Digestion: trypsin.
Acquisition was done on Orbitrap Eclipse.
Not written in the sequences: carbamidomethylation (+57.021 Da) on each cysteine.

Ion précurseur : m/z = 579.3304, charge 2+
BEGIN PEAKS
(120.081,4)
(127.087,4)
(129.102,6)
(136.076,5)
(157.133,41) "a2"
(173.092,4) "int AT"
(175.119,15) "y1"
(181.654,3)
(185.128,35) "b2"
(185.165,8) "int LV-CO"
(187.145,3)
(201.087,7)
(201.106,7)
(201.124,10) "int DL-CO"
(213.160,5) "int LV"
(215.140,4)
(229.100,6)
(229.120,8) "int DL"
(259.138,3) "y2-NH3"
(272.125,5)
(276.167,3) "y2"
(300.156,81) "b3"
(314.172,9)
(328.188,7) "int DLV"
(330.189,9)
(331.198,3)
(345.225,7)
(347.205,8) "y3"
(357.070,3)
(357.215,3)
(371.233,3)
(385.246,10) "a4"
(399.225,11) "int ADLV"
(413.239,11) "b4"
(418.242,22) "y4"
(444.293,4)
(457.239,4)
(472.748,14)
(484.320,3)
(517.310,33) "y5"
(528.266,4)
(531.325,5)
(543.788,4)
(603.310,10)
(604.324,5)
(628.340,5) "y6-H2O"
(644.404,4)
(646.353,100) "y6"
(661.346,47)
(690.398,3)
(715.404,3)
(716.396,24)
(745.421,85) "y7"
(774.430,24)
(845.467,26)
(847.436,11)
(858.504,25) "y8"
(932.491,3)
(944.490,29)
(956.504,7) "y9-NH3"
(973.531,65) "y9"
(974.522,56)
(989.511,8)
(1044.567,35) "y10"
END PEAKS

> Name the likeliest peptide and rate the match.
IADLVEVAATR (confidence 99%)
Apparently also in the isolation window: LAEALGCVGLR, 2+, precursor 579.82. Ions: 314.172 [b3], 345.225 [y3], 444.293 [y4], 604.324 [y5], 661.346 [y6], 774.430 [y7], 845.467 [y8]